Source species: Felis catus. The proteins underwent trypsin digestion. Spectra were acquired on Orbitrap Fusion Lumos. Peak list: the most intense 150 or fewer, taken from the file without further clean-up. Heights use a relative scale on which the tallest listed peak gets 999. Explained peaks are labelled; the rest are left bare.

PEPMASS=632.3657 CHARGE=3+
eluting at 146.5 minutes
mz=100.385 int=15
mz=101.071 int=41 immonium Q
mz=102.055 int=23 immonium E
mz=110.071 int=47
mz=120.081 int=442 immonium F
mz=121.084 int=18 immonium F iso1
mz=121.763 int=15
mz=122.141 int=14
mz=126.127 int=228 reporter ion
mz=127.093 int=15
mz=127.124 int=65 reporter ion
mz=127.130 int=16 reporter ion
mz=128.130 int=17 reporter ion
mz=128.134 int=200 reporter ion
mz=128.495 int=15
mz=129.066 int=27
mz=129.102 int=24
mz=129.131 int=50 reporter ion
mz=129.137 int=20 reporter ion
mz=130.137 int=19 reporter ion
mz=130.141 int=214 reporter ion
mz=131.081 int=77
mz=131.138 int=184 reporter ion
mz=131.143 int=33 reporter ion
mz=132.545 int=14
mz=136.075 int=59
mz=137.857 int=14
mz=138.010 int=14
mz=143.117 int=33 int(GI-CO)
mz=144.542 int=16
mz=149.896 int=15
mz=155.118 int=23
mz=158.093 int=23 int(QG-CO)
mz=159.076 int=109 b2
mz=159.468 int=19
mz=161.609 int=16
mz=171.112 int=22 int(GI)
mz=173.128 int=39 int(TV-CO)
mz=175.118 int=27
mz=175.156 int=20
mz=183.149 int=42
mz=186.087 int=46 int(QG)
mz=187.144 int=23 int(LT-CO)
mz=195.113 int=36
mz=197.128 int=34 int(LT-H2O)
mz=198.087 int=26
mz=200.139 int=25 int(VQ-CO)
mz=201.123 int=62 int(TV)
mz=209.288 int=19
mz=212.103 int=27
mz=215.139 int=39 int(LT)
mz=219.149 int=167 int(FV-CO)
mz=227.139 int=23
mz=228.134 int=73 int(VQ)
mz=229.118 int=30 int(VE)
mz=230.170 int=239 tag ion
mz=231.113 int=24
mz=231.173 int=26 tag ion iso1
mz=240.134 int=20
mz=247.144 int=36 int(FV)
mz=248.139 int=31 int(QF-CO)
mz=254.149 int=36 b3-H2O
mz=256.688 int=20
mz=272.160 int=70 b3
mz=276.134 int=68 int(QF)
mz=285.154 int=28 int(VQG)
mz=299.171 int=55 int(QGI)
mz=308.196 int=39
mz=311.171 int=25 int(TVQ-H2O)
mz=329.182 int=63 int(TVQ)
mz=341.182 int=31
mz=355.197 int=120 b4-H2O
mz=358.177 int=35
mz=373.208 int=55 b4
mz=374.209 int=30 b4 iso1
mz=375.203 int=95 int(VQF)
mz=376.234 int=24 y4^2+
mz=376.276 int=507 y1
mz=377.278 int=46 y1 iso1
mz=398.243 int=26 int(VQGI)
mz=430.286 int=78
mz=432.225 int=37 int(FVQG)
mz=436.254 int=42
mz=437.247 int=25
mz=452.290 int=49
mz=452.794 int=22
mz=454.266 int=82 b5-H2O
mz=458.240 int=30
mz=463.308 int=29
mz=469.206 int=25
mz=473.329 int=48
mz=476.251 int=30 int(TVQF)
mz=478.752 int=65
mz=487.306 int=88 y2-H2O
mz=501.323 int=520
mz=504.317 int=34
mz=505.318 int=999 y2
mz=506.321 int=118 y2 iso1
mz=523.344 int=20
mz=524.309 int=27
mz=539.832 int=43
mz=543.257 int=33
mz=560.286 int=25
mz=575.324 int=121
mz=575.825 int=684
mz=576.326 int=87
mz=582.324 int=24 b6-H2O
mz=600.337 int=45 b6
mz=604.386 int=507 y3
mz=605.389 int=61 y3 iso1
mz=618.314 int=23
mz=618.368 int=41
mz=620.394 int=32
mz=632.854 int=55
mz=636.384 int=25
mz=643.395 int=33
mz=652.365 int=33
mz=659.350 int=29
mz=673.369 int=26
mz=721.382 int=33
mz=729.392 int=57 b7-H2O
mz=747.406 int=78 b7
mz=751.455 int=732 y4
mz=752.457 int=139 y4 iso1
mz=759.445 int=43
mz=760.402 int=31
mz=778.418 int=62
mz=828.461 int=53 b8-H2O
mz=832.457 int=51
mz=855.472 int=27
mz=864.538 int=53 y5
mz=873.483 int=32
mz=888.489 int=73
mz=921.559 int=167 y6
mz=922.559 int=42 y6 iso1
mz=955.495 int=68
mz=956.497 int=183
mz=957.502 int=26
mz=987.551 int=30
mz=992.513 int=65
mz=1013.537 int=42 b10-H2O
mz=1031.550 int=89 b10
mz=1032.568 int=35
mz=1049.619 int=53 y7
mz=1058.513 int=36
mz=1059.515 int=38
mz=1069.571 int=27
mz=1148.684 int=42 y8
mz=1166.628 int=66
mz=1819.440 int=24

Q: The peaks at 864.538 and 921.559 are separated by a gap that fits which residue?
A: With a residue mass of 57.021, glycine (G) matches the gap of 57.021.

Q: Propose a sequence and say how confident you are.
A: SALTVQFVQGIFVEK(tmt)
Confidence: 0.99

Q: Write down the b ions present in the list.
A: b2, b3, b4, b6, b7 and b10.